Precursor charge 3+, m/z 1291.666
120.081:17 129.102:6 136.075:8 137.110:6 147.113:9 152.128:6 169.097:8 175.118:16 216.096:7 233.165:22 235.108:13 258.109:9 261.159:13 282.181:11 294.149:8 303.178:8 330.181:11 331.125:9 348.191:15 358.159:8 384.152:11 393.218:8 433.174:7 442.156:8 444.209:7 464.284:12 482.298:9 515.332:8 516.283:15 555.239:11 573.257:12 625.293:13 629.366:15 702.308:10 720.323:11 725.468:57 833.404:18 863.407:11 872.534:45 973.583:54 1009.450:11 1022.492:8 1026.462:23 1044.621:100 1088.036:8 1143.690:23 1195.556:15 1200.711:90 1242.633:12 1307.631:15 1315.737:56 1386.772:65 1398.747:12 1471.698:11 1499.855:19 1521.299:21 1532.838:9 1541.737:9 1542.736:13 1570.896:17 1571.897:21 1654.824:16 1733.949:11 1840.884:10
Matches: {"FLSAGDELPNGDIQHTYPALYALADGVATFPILVQR": "99%"}
Chemical formula: C178H270N44O53 | Calculated mass: 3871.9785 Da | Bond coverage: 18 of 35
Peak identities:
- imm(F), 120.081
- imm(Y), 136.075
- int PA, 169.097
- y1, 175.118
- int SAG, 216.096
- a2, 233.165
- int YA, 235.108
- b2, 261.159
- int PAL, 282.181
- y2, 303.178
- b3-H2O, 330.181
- int SAGD, 331.125
- b3, 348.191
- int DEL, 358.159
- int PNGD, 384.152
- y4, 515.332
- int PALYA, 516.283
- int PNGDIQ, 625.293
- int PALYAL, 629.366
- b7-H2O, 702.308
- b7, 720.323
- y6, 725.468
- b8, 833.404
- y7, 872.534
- y8, 973.583
- y9, 1044.621
- y10, 1143.690
- y11, 1200.711
- y12, 1315.737
- y13, 1386.772
- y14, 1499.855
- y15, 1570.896
- y15 isotope, 1571.897
- y16, 1733.949

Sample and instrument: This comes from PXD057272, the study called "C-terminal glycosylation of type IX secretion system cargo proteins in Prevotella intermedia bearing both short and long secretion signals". Species: Prevotella intermedia ATCC 25611 = DSM 20706. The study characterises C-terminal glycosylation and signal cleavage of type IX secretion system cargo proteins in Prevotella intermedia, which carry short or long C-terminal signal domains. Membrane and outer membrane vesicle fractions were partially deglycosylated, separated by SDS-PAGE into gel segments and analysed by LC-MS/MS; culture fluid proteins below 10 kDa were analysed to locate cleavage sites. Recorded for this sample: strain: ATCC 25611; medium: brain-heart infusion and tryptic soy broth with hemin, vitamin K and cysteine; time: 24 h growth. Proteolysis: trypsin. Measured on Orbitrap Fusion Lumos.